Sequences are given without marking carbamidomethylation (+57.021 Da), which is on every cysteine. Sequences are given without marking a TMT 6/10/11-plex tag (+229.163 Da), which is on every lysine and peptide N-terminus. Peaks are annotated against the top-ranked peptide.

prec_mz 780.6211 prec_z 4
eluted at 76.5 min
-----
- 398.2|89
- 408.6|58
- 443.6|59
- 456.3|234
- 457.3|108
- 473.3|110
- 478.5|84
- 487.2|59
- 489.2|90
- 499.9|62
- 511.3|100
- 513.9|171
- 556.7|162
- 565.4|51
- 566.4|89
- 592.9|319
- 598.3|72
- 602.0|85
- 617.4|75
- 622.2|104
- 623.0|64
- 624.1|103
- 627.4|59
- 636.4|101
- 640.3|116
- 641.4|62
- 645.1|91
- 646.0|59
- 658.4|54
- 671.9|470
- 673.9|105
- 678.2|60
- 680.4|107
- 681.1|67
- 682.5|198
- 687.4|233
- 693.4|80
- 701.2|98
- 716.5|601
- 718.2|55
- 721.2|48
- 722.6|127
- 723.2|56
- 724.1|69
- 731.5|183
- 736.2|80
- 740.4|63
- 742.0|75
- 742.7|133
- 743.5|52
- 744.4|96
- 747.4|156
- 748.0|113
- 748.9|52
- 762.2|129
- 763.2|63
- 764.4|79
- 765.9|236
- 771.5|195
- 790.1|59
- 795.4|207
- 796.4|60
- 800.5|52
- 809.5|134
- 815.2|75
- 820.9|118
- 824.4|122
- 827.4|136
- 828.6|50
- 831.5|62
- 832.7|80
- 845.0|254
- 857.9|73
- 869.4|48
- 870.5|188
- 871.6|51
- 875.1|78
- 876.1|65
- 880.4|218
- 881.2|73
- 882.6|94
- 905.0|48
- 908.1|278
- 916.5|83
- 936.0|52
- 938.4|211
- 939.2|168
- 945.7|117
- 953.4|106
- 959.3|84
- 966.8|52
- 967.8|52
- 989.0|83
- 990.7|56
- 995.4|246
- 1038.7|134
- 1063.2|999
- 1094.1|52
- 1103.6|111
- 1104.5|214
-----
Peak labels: 398.2 is y(3); 511.3 is y(4); 640.3 is y(5); 824.4 is y(7); 953.4 is y(8); 809.5 is y(16)++; 845.0 is y(17)++; 880.4 is y(18)++; 1038.7 is y(22)++; 489.2 is b(3); 744.4 is b(6); 795.4 is b(17)++; 831.5 is y(18)-H3PO4++; 716.5 is b(15)++ or a(6); 641.4 is y(5) M+1
Peptide: STAPSAAASASASAAASS[+79.9663]PAGGGAEALELLEH, probability 95%
Modified residues: phosphorylation on S18
Chemical formula: C124[13C]4H209N35[15N]O52P
Calculated monoisotopic mass: 3118.4659 Da
Precursor error: -3.4 ppm
Matched intensity: 19%
Backbone bonds with an ion: 12 of 31
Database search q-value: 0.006
Protein: Transcription intermediary factor 1-beta (TRIM28, Q13263)
Position in protein: 33-64
Neutral mass: 3118.455 Da
Order not fixed by the main ion series: S1-A3, P4-A6, A7-A10, S11-A14, S18-A24, A26-L27, L30-H32

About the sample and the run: Sampled organism(s): Homo sapiens. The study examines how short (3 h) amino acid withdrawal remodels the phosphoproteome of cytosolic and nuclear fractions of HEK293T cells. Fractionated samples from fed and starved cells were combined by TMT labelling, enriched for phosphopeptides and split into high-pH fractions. Conditions of this sample: strain: HEK293T; material: cells; extract: phosphopeptide enrichment (Fe-NTA); fraction: 6. enzyme=trypsin. MS2 spectra: CID, acquired on Orbitrap Fusion Lumos. Fragments were measured at unit resolution, so match them within 0.5 m/z.